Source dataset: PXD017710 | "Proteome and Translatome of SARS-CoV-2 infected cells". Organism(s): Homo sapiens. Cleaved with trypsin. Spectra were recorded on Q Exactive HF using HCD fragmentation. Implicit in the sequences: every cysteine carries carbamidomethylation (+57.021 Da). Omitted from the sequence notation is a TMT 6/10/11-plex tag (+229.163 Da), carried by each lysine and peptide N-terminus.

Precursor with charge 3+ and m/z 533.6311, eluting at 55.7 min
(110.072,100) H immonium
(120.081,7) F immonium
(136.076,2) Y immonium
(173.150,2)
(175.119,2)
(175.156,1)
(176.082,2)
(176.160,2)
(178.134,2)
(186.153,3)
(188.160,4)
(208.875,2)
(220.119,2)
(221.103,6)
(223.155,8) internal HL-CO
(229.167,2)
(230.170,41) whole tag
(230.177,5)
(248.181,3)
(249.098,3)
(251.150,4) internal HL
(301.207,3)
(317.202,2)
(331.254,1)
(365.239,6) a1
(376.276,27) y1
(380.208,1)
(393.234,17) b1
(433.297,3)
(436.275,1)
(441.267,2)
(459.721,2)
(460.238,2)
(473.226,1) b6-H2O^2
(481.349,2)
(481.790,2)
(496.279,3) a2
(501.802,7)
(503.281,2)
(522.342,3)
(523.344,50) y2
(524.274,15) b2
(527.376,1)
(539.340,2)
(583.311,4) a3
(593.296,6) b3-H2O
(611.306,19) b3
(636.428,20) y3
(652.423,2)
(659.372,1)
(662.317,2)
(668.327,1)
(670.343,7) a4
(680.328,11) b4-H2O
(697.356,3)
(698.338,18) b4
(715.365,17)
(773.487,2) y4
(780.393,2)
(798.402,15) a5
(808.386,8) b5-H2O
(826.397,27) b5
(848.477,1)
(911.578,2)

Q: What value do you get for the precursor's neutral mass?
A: By the relation M = (m/z − 1.00728) × 3, M is 1597.871 Da.

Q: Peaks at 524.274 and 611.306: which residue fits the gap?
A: The interval measures 87.032 and matches serine (S), residue mass 87.032.

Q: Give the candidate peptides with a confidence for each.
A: YMSSQHLFK
Certainty: very high, 99%

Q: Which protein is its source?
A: Brefeldin A-inhibited guanine nucleotide-exchange protein 2 (ARFGEF2, Q9Y6D5), residues 1605 to 1613.

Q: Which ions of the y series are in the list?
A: y1, y2, y3 and y4.

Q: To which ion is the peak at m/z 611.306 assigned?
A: Peak m/z 611.306 -> b3: the first 3 residues (YMS), charge 1+.